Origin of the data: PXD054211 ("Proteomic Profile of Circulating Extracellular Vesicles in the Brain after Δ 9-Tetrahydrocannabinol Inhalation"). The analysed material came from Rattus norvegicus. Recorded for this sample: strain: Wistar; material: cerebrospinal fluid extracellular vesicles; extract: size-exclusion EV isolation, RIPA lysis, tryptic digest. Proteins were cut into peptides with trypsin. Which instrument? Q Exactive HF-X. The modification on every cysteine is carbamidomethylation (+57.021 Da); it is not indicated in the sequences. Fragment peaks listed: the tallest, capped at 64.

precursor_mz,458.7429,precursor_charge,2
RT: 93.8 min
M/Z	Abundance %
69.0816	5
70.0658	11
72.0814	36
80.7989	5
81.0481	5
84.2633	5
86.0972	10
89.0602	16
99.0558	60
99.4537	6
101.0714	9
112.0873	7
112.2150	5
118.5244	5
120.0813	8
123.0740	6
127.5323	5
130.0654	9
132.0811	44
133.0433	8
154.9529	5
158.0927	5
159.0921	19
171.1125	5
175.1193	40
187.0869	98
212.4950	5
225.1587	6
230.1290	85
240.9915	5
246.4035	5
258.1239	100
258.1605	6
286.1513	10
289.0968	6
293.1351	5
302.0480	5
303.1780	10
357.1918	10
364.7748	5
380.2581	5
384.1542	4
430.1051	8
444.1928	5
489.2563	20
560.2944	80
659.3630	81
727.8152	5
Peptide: AWVAWQR
P(correct): 0.99
Molecular formula: C44H61N13O9
Calculated mass: 915.4715 Da
Error: -0.3 ppm
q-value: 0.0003
Neutral mass: 915.471 Da
Order not fixed by the main ion series: A1-W2
Fragment ions:
72.0814: immonium V
101.0714: immonium Q
112.0873: immonium R-NH3
158.0927: y1-NH3
159.0921: immonium W
171.1125: internal VA
175.1193: y1
230.1290: a2
258.1239: b2
286.1513: y2-NH3
303.1780: y2
357.1918: b3
489.2563: y3
560.2944: y4
659.3630: y5